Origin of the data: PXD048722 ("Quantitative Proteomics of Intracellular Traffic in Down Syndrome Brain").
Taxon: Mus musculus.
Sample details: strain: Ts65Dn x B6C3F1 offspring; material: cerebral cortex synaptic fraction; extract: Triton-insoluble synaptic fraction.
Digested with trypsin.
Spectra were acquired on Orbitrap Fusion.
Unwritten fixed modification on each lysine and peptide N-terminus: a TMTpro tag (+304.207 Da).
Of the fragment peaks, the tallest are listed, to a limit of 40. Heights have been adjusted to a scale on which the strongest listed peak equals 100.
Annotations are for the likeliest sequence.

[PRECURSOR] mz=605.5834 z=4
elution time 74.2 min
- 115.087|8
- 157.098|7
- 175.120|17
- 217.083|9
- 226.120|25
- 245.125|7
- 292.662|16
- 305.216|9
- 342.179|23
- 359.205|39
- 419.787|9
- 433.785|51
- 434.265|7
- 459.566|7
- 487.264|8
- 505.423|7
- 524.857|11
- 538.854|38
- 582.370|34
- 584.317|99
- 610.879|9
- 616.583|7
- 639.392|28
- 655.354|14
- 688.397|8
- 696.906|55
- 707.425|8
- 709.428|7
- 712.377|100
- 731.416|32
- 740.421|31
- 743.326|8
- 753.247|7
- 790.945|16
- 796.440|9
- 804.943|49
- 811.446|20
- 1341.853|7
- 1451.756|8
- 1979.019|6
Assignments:
175.120: y1 +R
359.205: y3 +PS
487.264: y4 +Q
584.317: y5 +P
292.662: y5^2
655.354: y6 +A
712.377: y7 +G
811.446: y8 +V
433.785: b2^2 +EK
538.854: b4^2 +PL
582.370: b5^2 +S
610.879: b6^2 +G
639.392: b7^2 +G
696.906: b8^2 +D
740.421: b9^2 +S
804.943: b10^2 +E
245.125: y2-NH3
342.179: y3-NH3
688.397: b8-NH3^2
731.416: b9-H2O^2
157.098: VG internal
217.083: SE internal
226.120: PQ internal
305.216: cleaved tag
Call: EKPLSGGDSEVGAPQPSR (almost certain, 99%)
Modifications: only the fixed ones
Error: +1.9 ppm
Bonds covered: 14 of 17
Stretches of unproven order: E1-K2, P3-L4, P16-S17